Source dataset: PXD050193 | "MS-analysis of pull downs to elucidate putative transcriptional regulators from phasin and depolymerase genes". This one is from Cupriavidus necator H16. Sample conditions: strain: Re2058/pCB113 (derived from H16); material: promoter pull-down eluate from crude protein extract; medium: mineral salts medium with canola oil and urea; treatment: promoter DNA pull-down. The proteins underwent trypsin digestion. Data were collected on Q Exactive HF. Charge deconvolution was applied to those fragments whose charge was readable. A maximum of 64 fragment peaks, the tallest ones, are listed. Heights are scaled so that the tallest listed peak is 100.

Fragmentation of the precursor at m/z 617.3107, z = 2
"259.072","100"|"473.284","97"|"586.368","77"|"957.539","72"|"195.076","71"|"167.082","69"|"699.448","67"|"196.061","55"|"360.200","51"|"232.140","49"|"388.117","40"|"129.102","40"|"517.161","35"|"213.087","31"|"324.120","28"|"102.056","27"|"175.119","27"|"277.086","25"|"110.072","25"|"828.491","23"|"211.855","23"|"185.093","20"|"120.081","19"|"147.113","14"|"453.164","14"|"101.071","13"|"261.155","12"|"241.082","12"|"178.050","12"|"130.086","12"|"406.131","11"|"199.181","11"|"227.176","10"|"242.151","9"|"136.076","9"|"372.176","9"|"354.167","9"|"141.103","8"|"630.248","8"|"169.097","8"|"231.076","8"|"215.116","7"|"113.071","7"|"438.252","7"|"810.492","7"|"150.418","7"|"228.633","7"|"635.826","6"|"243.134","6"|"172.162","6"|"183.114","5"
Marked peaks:
175.119,y1 +R
232.140,y2 +G
360.200,y3 +Q
473.284,y4 +L
586.368,y5 +I
699.448,y6 +L
828.491,y7 +E
957.539,y8 +E
277.086,b2 +EM[+15.9949]
406.131,b3 +E
215.116,y2-NH3
810.492,y7-H2O
213.087,b2-CH4SO
259.072,b2-H2O
388.117,b3-H2O
517.161,b4-H2O
630.248,b5-H2O
102.056,a1
199.181,int(LI-CO)
227.176,int(LI)
242.151,int(LQ)
243.134,int(EL)
354.167,int(EEL-H2O)
372.176,int(EEL)
101.071,imm. Q
Top candidate: EM[+15.9949]EELILQGR
Match confidence: secure
Mods: oxidation on M2; Elemental formula: C51H88N14O19S; Precursor mass error: -0.2 ppm; Explained intensity: 62%; Backbone bonds with an ion: 8 of 9; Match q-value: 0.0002; Protein match: Pseudouridine synthase (H16_A2309, Q0K9B6); Residues: 240-249